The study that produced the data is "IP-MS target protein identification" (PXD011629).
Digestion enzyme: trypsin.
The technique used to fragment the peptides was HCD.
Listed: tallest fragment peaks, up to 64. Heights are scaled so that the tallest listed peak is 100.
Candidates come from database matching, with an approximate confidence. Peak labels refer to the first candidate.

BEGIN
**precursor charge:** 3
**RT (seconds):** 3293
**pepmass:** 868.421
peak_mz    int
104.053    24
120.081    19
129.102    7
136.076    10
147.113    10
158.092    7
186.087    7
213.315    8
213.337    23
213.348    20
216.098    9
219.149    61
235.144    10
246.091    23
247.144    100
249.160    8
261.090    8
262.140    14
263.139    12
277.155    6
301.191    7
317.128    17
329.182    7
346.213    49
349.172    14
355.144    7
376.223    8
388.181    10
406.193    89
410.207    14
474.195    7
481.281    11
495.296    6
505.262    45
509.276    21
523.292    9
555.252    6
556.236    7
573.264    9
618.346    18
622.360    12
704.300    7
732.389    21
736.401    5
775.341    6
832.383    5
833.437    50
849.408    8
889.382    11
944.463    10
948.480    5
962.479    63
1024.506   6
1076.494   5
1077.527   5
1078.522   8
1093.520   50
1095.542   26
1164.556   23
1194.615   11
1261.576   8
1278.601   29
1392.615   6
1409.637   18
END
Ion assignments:
147.113  y1
262.140  y2
349.172  y3
406.193  y4
505.262  y5
618.346  y6
732.389  y7
833.437  y8
962.479  y9
1093.520  y10
1164.556  y11
1278.601  y12
1409.637  y13
247.144  b2
346.213  b3
509.276  b4
622.360  b5
736.401  b6
1024.506  b10
1095.542  b11
1194.615  b12
129.102  y1-H2O
388.181  y4-H2O
944.463  y9-H2O
1076.494  y10-NH3
1261.576  y12-NH3
1392.615  y13-NH3
1077.527  b11-H2O
1078.522  b11-NH3
219.149  a2
481.281  a4
158.092  int. NA-CO
186.087  int. NA
216.098  int. TN
235.144  int. VY-CO
246.091  int. MN
249.160  int. YI-CO
261.090  int. ME
263.139  int. VY
277.155  int. YI
317.128  int. MNA
329.182  int. TNL
376.223  int. VYI
410.207  int. FVY
523.292  int. FVYI
104.053  imm(M)
120.081  imm(F)
136.076  imm(Y)
ID: VFVYINSGSGAVMNAMETNLVGSDK, probability 0.99
Elemental formula: C112H179N29O38S2
Theoretical neutral mass: 2602.2407 Da
Explained intensity: 88%
Taxon: Homo sapiens
Residues whose order the peaks leave open: V1-F2, S7-G10